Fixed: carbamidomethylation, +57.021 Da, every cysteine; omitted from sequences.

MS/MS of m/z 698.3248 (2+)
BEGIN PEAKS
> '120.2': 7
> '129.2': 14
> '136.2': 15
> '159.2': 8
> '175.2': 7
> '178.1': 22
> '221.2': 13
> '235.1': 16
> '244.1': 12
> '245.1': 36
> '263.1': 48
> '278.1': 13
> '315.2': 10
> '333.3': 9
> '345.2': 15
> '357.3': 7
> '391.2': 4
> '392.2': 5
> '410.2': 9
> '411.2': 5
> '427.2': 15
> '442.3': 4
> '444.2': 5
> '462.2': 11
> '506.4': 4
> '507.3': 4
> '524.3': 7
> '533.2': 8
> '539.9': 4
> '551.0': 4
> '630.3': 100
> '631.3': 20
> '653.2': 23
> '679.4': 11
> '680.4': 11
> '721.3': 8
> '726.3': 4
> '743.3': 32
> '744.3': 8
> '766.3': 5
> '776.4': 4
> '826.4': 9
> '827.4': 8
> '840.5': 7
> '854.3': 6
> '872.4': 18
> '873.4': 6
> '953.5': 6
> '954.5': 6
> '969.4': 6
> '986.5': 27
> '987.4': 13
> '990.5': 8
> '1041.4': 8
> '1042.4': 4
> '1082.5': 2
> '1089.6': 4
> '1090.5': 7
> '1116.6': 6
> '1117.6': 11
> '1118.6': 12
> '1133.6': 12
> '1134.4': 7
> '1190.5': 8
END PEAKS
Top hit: (+42.01)-YGFNELPAEEGK
Confidence: probable
Molecular formula: C63H90N14O22; Calculated mass: 1394.6354 Da; Mass error: -0.3 ppm; Bonds covered: 9 of 11; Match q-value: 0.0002; Protein: Calcium-transporting ATPase (atp2a1, Q642Z0); Location: 36-47; Species: Danio rerio
Fragment assignments: 120.2 [immonium F], 129.2 [y1-H2O], 136.2 [immonium Y], 178.1 [a1], 235.1 [a2], 245.1 [b2-H2O], 263.1 [b2], 315.2 [y3-H2O], 333.3 [y3], 392.2 [b3-H2O], 410.2 [b3], 444.2 [y4-H2O], 462.2 [y4], 507.3 [b4-NH3], 524.3 [b4], 533.2 [y5], 630.3 [y6], 631.3 [y6 13C], 653.2 [b5], 726.3 [y7-NH3], 743.3 [y7], 744.3 [y7 13C], 766.3 [b6], 854.3 [y8-H2O], 872.4 [y8], 873.4 [y8 13C], 969.4 [y9-NH3], 986.5 [y9], 987.4 [y9 13C], 1116.6 [y10-NH3], 1133.6 [y10], 1134.4 [y10 13C], 1190.5 [y11]

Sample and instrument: The biological source of the sample is Danio rerio. Embryos dissociated with collagenase I; exosomes isolated from supernatant by ultracentrifugation; GFP-trap enrichment; nanoLC C18 100 min gradient on Orbitrap Fusion, HCD with ion trap MS2. Recorded for this sample: material: extracellular vesicles. Digested with trypsin. Spectra were recorded on LTQ Orbitrap using HCD fragmentation. The fragment scans are low resolution (about ±0.5 m/z).